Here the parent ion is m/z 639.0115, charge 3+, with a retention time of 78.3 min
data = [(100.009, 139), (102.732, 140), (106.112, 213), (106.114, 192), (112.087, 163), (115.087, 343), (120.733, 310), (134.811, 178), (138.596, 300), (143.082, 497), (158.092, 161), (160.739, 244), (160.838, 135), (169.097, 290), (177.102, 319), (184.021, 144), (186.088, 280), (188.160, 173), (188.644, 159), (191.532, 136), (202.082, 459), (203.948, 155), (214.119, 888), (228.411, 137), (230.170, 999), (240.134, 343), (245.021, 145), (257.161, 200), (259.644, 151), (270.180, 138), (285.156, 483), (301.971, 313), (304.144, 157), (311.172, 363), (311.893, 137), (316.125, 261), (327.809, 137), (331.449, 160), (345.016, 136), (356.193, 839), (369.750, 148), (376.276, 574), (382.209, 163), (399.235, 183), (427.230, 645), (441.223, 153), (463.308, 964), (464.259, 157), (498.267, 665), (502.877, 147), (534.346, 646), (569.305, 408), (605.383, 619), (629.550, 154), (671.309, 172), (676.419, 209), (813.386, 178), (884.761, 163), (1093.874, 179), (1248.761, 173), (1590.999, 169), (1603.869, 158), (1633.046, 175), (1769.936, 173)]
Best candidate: SNNAAAAAAAAAAAAAAAASK[TMT6plex]
Estimated confidence: 90%
Calculated mass: 1914.0122 Da
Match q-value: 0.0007
Marked peaks: 188.64 is y1++ | 202.08 is b2 | 214.12 is AAA internal | 230.17 is tag ion | 285.16 is AAAA internal | 316.13 is b3 | 376.28 is y1 | 463.31 is y2 | 534.35 is y3 | 605.38 is y4 | 671.31 is b8 | 676.42 is y5 | 813.39 is b10

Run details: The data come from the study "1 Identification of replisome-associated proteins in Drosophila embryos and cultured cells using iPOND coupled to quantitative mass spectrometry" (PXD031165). The sample was sourced from Drosophila melanogaster. EdU pulse (about 10 min) or thymidine chase (30 min), formaldehyde fixation, click biotinylation, streptavidin capture; trypsin digestion, TMT10plex labelling, MudPIT LC-MS/MS on Exploris 480 (embryos) or Q Exactive HF (S2 cells), Proteome Discoverer search results. Recorded for this sample: material: whole embryos; time: 3-5 h after egg laying (post-MZT); extract: iPOND streptavidin pull-down of EdU-labelled nascent chromatin; multiplexed conditions: EdU pulse and thymidine chase replicates. Cleaved with trypsin. Fragmentation was done with HCD.